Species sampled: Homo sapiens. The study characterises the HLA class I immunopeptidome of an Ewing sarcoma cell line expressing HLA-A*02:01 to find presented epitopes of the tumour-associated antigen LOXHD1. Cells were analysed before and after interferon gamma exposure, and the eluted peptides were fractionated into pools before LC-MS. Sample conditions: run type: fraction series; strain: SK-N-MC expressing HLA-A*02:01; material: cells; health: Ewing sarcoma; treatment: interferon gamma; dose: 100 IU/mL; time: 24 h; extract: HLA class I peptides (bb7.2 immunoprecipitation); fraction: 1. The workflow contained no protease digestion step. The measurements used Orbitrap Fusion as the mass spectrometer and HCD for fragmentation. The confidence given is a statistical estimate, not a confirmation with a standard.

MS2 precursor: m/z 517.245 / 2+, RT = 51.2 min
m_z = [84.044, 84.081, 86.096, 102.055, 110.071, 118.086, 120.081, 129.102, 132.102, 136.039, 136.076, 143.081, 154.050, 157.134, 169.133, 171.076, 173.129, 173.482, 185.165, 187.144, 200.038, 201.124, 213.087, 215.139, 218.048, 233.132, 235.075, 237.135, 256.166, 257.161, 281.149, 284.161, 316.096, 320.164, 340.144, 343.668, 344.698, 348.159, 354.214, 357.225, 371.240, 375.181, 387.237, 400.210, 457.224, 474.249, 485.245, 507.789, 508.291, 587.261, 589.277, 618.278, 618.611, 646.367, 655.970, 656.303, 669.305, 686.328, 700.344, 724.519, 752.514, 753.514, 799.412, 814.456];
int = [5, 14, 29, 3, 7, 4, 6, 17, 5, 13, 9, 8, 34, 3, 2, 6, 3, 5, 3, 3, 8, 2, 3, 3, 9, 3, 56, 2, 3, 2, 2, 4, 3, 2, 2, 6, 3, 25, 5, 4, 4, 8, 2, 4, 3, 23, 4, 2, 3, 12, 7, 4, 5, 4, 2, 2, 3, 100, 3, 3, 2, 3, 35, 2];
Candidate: SM[Oxidation]LPDCPRV (prob. 99%)
Matched intensity: 58%
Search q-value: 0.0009
Matched peaks:
imm. L/I 86.096
y(1) 118.086
b(2)-CH4SO 171.076
int. PD 213.087
b(2) 235.075
y(2)-NH3 257.161
b(3)-CH4SO 284.161
int. PDC 316.096
a(3) 320.164
y(6) 2+ 343.668
b(3) 348.159
y(3)-NH3 354.214
y(3) 371.240
y(7) 2+ 400.210
y(4)-NH3 457.224
y(4) 474.249
parent-CH4SO 2+ 485.245
y(5) 589.277
y(6)-NH3 669.305
y(6) 686.328
y(7) 799.412